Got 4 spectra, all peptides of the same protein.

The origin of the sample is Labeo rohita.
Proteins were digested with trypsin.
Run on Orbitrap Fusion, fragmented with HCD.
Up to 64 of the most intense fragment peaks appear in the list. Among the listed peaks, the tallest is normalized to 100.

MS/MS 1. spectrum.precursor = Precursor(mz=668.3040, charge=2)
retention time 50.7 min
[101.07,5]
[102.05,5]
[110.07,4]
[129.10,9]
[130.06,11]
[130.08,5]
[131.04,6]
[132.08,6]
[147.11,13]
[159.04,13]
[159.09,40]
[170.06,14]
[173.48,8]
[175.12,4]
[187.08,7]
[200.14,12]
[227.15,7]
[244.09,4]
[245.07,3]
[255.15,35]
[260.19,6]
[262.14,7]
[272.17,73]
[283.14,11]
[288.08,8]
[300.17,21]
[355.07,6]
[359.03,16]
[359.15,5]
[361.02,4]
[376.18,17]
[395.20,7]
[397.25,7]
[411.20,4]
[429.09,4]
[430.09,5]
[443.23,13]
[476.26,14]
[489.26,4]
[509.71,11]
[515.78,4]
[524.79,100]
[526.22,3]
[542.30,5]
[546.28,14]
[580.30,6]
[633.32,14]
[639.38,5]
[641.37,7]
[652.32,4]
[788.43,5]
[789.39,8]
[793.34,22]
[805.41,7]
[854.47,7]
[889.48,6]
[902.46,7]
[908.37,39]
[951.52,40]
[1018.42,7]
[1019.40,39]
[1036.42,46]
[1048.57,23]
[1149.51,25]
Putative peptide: WLQDC(+57.02)SGLNDK (confidence 99%)
Marked peaks:
  101.07 immonium Q
  129.10 y1-H2O+
  130.08 y1-NH3+
  147.11 y1+
  159.09 immonium W
  244.09 internal-QD
  262.14 y2+
  272.17 a2+
  300.17 b2+
  359.15 y3-NH3+
  376.18 y3+
  411.20 b3-NH3+
  489.26 y4+
  509.71 y9-H2O++
  526.22 b4-NH3+
  546.28 y5+
  633.32 y6+
  793.34 y7+
  908.37 y8+
  1018.42 y9-H2O+
  1019.40 y9-NH3+
  1036.42 y9+
  1149.51 y10+

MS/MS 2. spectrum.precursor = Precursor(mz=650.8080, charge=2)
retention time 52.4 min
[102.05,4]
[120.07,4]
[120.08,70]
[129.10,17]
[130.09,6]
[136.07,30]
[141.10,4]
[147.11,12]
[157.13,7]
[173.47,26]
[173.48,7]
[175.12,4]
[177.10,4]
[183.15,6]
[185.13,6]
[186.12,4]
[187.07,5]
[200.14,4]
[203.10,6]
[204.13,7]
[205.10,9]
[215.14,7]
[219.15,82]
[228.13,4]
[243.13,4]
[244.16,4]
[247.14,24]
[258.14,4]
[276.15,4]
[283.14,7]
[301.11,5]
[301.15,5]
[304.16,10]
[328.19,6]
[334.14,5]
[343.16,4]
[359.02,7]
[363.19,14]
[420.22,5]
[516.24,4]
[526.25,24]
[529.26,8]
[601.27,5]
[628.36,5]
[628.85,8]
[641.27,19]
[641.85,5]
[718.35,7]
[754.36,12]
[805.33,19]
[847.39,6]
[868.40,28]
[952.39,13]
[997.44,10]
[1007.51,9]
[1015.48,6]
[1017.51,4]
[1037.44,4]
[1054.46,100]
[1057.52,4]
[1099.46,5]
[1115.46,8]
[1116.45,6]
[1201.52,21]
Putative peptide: VFGENIDYSEK (confidence 99%)
Marked peaks:
  102.05 immonium E
  120.08 immonium F
  129.10 y1-H2O+
  130.09 y1-NH3+
  136.07 immonium Y
  147.11 y1+
  177.10 internal-FG-CO
  187.07 internal-GE
  200.14 internal-NI-CO
  205.10 internal-FG
  219.15 a2+
  228.13 internal-NI
  247.14 b2+
  258.14 y2-H2O+
  276.15 y2+
  301.11 internal-GEN
  304.16 b3+
  334.14 internal-FGE
  363.19 y3+
  526.25 y4+
  601.27 y10++
  641.27 y5+
  754.36 y6+
  868.40 y7+
  997.44 y8+
  1037.44 y9-NH3+
  1054.46 y9+
  1201.52 y10+

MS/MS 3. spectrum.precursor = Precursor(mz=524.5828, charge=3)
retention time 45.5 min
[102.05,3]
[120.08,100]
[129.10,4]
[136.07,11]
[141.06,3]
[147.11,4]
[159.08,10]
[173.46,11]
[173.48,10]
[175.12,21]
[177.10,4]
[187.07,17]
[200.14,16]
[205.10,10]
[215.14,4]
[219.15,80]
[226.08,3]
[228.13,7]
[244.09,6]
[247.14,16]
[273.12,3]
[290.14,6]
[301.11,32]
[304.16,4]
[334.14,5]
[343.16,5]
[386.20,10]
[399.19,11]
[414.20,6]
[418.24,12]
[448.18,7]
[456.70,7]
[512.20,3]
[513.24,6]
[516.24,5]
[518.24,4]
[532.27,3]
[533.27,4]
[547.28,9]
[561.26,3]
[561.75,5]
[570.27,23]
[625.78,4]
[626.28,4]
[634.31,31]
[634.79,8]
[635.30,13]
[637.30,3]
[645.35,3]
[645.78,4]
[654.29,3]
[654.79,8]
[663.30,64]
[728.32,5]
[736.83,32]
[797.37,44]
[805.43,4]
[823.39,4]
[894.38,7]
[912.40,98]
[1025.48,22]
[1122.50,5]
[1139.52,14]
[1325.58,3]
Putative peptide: VFGENIDYSEKDR (confidence 99%)
Marked peaks:
  102.05 immonium E
  120.08 immonium F
  136.07 immonium Y
  159.08 internal-GE-CO
  175.12 y1+
  177.10 internal-FG-CO
  187.07 internal-GE
  200.14 internal-NI-CO
  205.10 internal-FG
  219.15 a2+
  226.08 internal-EN-H2O
  228.13 internal-NI
  244.09 internal-EN
  247.14 b2+
  273.12 y2-NH3+
  290.14 y2+
  301.11 internal-GEN
  304.16 b3+
  334.14 internal-FGE
  343.16 internal-NID
  399.19 y6++
  414.20 internal-GENI
  418.24 y3+
  448.18 internal-FGEN
  456.70 y7++
  513.24 y8++
  547.28 y4+
  561.26 y9-H2O++
  561.75 y9-NH3++
  570.27 y9++
  625.78 y10-H2O++
  626.28 y10-H2O++ 13C
  634.31 y5+
  634.79 y10++
  654.29 y11-H2O++
  654.79 y11-NH3++
  663.30 y11++
  728.32 y12-NH3++
  736.83 y12++
  797.37 y6+
  894.38 y7-H2O+
  912.40 y7+
  1025.48 y8+
  1122.50 y9-NH3+
  1139.52 y9+
  1325.58 y11+

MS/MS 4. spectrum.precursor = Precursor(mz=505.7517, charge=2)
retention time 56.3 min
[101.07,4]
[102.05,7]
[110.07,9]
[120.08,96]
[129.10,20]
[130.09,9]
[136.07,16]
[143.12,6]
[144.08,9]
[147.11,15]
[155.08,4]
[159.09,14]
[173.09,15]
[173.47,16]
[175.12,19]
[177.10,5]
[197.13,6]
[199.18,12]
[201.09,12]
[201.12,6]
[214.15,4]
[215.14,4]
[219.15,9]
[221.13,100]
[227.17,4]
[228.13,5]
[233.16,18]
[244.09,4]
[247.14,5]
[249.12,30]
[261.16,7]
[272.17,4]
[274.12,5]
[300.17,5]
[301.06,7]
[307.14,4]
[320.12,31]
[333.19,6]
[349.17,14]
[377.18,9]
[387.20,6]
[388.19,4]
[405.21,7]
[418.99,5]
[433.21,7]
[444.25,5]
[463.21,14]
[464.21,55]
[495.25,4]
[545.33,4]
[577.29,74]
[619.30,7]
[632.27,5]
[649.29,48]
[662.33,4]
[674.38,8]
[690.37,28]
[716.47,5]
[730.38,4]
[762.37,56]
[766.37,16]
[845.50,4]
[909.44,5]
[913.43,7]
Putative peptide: TFIWNSDK (confidence 99%)
Marked peaks:
  120.08 immonium F
  129.10 y1-H2O+
  130.09 y1-NH3+
  147.11 y1+
  159.09 immonium W
  221.13 a2+
  233.16 internal-FI-CO
  249.12 b2+
  261.16 internal-FI
  272.17 internal-IW-CO
  300.17 internal-IW
  349.17 y3+
  463.21 y4+
  632.27 y5-NH3+
  649.29 y5+
  662.33 b5+
  762.37 y6+
  909.44 y7+
Likely interfering peptide: GDFLLSSDR (2+), giving y1+ 175.12, b3+ 320.12, y3+ 377.18, b4+ 433.21, y4+ 464.21, y5+ 577.29, y6+ 690.37

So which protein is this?
Sodium/potassium-transporting ATPase subunit beta (H4Q32_012121, A0ABQ8ML33).

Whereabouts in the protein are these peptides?
TFIWNSDK (13-20), WLQDCSGLNDK (154-164), VFGENIDYSEK (252-262), VFGENIDYSEKDR (252-264).

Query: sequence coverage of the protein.
The protein has 277 residues and they cover 32 of them (12%).